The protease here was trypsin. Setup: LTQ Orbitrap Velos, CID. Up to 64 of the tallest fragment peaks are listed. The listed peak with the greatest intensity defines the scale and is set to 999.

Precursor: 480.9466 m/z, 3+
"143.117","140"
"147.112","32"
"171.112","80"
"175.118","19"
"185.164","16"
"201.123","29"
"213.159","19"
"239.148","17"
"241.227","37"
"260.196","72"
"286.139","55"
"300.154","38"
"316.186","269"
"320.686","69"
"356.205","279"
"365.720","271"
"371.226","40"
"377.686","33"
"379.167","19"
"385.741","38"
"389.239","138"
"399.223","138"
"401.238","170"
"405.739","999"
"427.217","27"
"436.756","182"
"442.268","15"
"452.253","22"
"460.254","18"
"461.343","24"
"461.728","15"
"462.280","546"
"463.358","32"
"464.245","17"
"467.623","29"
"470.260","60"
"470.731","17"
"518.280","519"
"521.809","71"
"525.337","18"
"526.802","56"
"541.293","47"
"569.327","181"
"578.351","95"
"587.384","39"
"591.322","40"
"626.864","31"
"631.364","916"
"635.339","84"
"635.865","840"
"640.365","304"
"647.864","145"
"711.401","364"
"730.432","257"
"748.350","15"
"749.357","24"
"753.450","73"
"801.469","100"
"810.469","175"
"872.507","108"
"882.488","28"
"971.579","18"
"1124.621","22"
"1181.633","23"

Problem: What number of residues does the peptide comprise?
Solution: Length: 14 residues.

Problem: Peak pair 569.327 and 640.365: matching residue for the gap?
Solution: Spacing 71.038 -> alanine (A), residue mass 71.037.

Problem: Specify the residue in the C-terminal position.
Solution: Residue: lysine (K).

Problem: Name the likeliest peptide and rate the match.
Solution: GIDLAVAAVIEELK
Chance of being right: 99%

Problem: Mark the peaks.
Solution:
m/z 147.11: y1
m/z 260.20: y2
m/z 389.24: y3
m/z 518.28: y4
m/z 631.36: y5
m/z 316.19: y5++
m/z 730.43: y6
m/z 365.72: y6++
m/z 801.47: y7
m/z 401.24: y7++
m/z 872.51: y8
m/z 436.76: y8++
m/z 971.58: y9
m/z 521.81: y10++
m/z 578.35: y11++
m/z 635.87: y12++
m/z 171.11: b2
m/z 286.14: b3
m/z 399.22: b4
m/z 470.26: b5
m/z 569.33: b6
m/z 640.37: b7
m/z 711.40: b8
m/z 810.47: b9
m/z 1181.63: b12
m/z 371.23: y3-H2O
m/z 626.86: y12-H2O++
m/z 452.25: b5-H2O
m/z 143.12: a2
m/z 442.27: a5
m/z 185.16: int. VI-CO
m/z 213.16: int. VI
m/z 300.15: int. DLA

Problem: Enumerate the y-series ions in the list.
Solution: y1, y2, y3, y4, y5, y6, y7, y8, y9, y10, y11 and y12.

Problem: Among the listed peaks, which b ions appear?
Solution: b2, b3, b4, b5, b6, b7, b8, b9 and b12.